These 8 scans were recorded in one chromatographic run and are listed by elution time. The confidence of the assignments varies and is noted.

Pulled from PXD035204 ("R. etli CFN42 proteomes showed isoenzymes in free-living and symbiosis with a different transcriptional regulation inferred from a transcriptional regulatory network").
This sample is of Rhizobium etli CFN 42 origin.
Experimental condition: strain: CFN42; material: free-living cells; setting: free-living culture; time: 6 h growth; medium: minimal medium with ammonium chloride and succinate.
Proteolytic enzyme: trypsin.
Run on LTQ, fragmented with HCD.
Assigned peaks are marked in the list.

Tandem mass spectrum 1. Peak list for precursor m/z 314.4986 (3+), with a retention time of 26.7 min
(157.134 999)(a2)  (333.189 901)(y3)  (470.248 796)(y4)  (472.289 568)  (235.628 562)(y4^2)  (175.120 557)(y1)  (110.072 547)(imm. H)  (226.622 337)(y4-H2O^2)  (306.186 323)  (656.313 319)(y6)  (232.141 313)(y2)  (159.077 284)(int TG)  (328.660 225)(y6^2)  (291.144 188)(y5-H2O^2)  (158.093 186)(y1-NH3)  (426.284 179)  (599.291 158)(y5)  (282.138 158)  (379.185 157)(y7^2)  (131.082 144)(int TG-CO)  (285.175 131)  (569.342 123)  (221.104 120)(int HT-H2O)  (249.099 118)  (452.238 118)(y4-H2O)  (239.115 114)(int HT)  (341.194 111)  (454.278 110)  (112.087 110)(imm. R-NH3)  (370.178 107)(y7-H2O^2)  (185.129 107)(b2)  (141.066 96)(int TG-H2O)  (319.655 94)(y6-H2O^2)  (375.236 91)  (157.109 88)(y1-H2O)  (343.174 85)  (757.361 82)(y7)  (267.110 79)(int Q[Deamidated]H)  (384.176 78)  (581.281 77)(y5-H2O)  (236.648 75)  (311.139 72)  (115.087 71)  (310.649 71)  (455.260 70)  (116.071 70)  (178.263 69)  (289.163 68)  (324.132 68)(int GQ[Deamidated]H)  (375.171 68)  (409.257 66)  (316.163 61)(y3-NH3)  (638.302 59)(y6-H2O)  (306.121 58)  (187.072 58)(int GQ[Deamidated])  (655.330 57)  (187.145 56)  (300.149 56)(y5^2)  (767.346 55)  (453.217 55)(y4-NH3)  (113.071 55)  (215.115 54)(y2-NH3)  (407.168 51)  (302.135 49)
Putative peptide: ALTGQ[Deamidated]HTGR
Conf.: very strong, 99%
Monoisotopic mass: 940.4726 Da
Share of listed intensity explained: 72%
Cleavages seen: 7 of 8
Protein: Phosphoenolpyruvate carboxykinase (ATP) (pckA, Q2KE66)
Neutral mass: 940.474 Da

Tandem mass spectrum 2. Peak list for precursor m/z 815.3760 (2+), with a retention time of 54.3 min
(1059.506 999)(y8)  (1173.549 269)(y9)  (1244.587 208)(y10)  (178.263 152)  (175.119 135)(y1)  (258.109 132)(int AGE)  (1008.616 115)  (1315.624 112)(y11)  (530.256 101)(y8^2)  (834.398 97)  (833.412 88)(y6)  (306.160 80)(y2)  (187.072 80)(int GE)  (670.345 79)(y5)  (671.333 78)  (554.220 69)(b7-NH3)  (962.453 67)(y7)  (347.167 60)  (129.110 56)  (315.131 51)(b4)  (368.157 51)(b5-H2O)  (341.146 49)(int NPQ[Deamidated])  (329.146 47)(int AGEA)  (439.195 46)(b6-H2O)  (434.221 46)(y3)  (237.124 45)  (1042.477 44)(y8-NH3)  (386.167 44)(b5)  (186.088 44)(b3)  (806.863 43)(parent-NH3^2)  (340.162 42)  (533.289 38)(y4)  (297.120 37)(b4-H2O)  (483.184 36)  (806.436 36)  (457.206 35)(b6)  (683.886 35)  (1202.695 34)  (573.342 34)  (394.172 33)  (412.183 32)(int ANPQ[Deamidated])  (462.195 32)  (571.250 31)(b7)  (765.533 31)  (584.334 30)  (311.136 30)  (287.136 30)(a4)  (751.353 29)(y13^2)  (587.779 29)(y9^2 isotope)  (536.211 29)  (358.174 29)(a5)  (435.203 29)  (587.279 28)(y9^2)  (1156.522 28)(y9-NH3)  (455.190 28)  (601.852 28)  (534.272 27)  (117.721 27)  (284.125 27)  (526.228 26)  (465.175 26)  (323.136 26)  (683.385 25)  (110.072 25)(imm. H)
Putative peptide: GAGEAANPQ[Deamidated]YHVQMR
Conf.: weak, 50%
Could also be: GAGEAANPQYHVQ[Deamidated]MR, weak, 45%
Protein: Hypothetical conserved protein (RHE_CH04117, Q2K2S6)
Neutral mass: 1628.737 Da

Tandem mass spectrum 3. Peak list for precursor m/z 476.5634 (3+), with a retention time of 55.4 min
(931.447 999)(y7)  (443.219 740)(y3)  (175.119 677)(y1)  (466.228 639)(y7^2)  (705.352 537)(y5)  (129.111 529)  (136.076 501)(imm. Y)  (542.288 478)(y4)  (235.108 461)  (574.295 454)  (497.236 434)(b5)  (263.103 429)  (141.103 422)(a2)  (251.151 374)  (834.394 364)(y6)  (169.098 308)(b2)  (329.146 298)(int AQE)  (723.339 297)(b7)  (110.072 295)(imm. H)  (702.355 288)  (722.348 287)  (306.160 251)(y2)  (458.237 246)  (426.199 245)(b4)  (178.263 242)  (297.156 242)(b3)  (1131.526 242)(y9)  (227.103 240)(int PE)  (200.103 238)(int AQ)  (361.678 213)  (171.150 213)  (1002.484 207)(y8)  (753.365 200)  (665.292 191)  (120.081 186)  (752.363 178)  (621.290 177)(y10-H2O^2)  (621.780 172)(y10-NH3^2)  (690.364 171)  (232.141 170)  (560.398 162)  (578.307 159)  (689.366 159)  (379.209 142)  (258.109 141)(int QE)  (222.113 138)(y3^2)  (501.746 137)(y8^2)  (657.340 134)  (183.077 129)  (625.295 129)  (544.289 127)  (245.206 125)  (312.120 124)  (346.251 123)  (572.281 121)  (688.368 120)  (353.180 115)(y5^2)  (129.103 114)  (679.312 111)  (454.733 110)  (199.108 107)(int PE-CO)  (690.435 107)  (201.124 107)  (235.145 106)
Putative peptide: PAQEAPEYVHMR
Conf.: very strong, 99%
Monoisotopic mass: 1426.6663 Da
Share of listed intensity explained: 57%
Cleavages seen: 10 of 11
Protein: Argininosuccinate synthase (argG, Q2K3B7)
Neutral mass: 1426.668 Da

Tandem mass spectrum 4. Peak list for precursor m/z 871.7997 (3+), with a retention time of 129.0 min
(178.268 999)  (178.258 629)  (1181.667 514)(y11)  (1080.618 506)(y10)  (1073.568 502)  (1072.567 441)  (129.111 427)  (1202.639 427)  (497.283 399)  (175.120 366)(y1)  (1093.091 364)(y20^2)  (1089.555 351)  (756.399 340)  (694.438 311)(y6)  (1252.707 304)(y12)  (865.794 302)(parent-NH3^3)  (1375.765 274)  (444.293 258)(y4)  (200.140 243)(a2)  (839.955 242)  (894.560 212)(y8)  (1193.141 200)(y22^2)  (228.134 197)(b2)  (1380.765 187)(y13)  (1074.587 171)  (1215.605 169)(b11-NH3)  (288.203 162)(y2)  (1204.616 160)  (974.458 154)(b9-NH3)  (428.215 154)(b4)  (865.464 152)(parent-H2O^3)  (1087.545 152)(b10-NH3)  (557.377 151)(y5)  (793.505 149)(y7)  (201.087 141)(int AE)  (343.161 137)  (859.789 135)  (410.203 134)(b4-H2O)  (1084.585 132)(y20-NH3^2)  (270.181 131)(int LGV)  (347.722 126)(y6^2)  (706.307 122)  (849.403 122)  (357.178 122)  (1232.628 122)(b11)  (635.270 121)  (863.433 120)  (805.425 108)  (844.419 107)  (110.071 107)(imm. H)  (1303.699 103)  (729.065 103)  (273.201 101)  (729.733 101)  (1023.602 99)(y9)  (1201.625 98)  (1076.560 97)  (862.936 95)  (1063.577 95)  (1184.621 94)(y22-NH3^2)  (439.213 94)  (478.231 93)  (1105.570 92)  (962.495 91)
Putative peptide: QVAEPHLSELQQATGETVHLGVLR via the M+1 peak
Conf.: very strong, 99%
Monoisotopic mass: 2611.3718 Da
Share of listed intensity explained: 45%
Cleavages seen: 14 of 23
Protein: Probable transcriptional regulator protein, IclR family (RHE_CH00856, Q2KBW9)
Neutral mass: 2612.377 Da (M+1 peak)

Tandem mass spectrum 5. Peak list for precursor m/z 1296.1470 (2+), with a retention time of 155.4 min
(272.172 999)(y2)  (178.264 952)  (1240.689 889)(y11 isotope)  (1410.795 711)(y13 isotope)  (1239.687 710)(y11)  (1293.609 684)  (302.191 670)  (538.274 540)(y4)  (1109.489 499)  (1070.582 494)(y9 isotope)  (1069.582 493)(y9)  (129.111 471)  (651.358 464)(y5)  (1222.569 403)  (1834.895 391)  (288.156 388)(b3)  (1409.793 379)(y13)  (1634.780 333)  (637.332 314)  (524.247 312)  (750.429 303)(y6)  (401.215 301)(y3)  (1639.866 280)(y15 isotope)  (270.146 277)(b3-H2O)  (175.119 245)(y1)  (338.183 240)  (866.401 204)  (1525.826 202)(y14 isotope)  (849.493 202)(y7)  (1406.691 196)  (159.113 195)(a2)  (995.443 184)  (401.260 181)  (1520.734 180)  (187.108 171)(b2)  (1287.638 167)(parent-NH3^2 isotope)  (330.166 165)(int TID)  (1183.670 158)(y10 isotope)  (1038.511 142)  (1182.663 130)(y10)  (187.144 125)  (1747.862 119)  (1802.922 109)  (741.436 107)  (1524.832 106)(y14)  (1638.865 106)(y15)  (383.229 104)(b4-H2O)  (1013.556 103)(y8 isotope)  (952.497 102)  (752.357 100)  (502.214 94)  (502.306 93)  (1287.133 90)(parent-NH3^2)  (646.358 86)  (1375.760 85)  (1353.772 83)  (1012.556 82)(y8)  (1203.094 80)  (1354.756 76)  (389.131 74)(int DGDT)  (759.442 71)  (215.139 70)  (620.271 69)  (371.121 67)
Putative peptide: SVTIDGDTYNDGIGLGYVVLHEPR via the M+1 peak
Conf.: strong, 90%
Could also be: SVTIDGDTYN[Deamidated]DGIGLGYVVLHEPR, very weak, 10%
Monoisotopic mass: 2589.2711 Da
Share of listed intensity explained: 55%
Cleavages seen: 16 of 23
Protein: phosphoenolpyruvate--protein phosphotransferase (ptsP, Q2K3T0)
Neutral mass: 2590.279 Da (M+1 peak)

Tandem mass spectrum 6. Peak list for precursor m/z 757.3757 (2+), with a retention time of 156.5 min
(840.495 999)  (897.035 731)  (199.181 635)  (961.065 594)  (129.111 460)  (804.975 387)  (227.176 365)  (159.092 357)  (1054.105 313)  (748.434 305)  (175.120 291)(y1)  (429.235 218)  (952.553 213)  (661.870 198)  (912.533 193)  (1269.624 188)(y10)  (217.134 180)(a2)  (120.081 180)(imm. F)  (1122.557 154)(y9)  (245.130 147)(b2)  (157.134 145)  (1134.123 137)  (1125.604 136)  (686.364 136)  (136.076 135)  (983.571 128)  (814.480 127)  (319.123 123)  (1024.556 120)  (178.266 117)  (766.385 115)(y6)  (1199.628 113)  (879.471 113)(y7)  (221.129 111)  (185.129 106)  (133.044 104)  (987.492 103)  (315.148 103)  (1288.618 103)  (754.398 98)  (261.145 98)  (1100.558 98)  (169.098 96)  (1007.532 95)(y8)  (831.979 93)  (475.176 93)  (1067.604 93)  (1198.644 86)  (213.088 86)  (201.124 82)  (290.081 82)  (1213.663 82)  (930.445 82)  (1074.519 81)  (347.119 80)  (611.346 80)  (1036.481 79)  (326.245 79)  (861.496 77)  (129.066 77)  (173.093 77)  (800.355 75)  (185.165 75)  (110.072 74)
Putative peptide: PFFDQLFQTQSR
Conf.: strong, 90%
Monoisotopic mass: 1512.7361 Da
Share of listed intensity explained: 13%
Cleavages seen: 6 of 11
Protein: Conjugal transfer protein E (trbE, Q2K2Q9)
Neutral mass: 1512.737 Da

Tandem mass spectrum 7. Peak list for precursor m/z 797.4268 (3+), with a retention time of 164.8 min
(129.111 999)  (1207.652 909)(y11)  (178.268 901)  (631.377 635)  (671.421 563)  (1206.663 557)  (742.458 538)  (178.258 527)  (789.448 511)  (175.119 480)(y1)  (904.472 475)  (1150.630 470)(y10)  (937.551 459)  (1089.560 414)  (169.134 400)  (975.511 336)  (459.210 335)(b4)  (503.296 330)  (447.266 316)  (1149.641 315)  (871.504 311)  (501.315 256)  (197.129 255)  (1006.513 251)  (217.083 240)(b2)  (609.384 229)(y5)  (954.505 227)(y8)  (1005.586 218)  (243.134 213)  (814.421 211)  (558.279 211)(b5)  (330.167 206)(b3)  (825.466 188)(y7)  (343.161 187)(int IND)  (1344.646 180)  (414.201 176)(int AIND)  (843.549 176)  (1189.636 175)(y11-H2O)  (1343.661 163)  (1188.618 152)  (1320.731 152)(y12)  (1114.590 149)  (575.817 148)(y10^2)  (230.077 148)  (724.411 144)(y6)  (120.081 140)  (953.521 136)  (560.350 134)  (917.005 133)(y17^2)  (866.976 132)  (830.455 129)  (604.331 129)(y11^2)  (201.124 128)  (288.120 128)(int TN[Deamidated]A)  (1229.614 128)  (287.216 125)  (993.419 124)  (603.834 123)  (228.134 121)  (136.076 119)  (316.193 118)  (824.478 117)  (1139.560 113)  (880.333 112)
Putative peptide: TDIEVVAINDLGPVETN[Deamidated]AHLLR
Conf.: very strong, 98%
Monoisotopic mass: 2389.2489 Da
Share of listed intensity explained: 27%
Cleavages seen: 12 of 21
Protein: Glyceraldehyde-3-phosphate dehydrogenase (gap, Q2K4I4)
Neutral mass: 2389.259 Da

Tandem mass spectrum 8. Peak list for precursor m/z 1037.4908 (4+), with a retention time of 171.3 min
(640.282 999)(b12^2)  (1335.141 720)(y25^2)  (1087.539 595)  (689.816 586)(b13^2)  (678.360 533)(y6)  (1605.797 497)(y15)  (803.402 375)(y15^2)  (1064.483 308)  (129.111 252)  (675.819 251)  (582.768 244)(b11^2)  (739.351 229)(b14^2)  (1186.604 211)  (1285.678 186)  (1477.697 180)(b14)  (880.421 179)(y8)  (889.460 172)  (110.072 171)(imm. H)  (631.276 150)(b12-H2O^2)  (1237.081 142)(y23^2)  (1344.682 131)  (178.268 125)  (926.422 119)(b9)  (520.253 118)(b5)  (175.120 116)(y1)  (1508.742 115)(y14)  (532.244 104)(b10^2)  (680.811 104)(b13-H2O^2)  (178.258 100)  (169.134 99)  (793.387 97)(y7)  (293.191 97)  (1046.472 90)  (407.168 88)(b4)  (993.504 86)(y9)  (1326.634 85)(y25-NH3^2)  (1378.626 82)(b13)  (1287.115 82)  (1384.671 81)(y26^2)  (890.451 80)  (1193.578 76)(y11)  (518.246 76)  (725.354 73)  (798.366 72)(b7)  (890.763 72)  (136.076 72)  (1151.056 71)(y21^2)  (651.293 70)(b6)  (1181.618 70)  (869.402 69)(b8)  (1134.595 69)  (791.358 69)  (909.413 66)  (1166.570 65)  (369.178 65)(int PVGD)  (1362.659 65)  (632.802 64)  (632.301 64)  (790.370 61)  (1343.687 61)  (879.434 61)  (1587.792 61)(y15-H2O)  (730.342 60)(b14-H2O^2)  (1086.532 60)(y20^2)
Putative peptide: DGPHLMFAGHTDVVPVGDEAAWTHPPFAAEISN[Deamidated]GELFGR via the M+1 peak
Conf.: strong, 90%
Monoisotopic mass: 4144.9378 Da
Share of listed intensity explained: 64%
Cleavages seen: 22 of 38
Protein: Succinyl-diaminopimelate desuccinylase (dapE, Q2KD47)
Neutral mass: 4145.934 Da (M+1 peak)